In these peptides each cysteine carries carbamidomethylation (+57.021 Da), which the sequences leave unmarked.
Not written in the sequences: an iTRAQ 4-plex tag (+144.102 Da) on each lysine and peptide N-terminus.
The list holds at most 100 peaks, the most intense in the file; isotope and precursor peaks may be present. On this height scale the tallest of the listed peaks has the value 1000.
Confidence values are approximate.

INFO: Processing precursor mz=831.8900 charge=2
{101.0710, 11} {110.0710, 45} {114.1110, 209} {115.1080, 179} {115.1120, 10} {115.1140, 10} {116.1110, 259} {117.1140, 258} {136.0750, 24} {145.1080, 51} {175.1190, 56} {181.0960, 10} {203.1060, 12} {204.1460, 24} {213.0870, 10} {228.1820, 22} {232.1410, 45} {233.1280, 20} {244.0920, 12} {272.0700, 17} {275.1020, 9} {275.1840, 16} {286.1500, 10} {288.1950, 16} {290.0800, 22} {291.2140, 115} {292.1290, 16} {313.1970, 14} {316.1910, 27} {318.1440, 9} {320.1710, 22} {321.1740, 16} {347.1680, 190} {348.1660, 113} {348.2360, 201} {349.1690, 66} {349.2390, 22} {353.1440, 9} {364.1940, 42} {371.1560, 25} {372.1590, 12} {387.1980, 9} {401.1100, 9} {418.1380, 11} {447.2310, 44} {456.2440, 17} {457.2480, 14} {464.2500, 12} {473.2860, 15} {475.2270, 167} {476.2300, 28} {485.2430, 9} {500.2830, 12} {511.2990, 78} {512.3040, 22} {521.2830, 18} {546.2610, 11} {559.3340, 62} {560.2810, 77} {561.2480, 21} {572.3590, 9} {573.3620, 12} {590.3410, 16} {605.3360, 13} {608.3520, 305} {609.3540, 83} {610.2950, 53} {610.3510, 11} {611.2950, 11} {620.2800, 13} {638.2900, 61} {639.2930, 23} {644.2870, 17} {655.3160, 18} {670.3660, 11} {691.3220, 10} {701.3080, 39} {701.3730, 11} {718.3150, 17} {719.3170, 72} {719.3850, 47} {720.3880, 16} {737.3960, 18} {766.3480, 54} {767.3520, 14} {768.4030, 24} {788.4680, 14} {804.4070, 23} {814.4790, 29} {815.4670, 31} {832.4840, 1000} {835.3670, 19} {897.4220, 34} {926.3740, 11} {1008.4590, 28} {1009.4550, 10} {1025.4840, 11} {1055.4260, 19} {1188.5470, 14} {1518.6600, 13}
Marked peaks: 291.2140 y1 +K; 348.2360 y2 +G; 511.2990 y3 +Y; 608.3520 y4 +P; 737.3960 y5 +E; 897.4220 y6 +C; 1025.4840 y7 +Q; 1188.5470 y8 +Y; 232.1410 b1 +S; 347.1680 b2 +D; 475.2270 b3 +Q; 638.2900 b4 +Y; 766.3480 b5 +Q; 926.3740 b6 +C; 1055.4260 b7 +E; 590.3410 y4-H2O; 719.3850 y5-H2O; 1008.4590 y7-NH3; 620.2800 b4-H2O; 204.1460 a1; 447.2310 a3; 610.2950 a4; 244.0920 internal-DQ; 272.0700 internal-CE-H2O; 290.0800 internal-CE; 292.1290 internal-QY; 318.1440 internal-PYG; 418.1380 internal-QCE; 101.0710 imm(Q); 136.0750 imm(Y); 145.1080 intact tag; 114.1110 reporter; 115.1080 reporter; 115.1120 reporter; 115.1140 reporter; 116.1110 reporter; 117.1140 reporter; 349.2390 y2 iso1; 476.2300 b3 iso1; 512.3040 y3 iso1; 609.3540 y4 iso1; 611.2950 a4 iso1; 639.2930 b4 iso1; 720.3880 y5-H2O iso1; 767.3520 b5 iso1; 1009.4550 y7-NH3 iso1
Best hit: SDQYQCEPYGK (confidence 0.99)
Elemental formula: C66[13C]6H107N17[15N]2O24S; Error: +3.3 ppm; Bond coverage: 10 of 10; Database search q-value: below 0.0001; Residues whose order the peaks leave open: none

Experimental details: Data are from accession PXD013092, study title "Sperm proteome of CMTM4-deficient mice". The sample material stems from Mus musculus. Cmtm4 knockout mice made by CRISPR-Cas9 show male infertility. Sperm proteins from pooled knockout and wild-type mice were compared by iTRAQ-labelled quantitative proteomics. Recorded for this sample: material: sperm; itraq mix: Cmtm4 knockout and wild type. Cleavage enzyme: trypsin. Recorded on Q Exactive.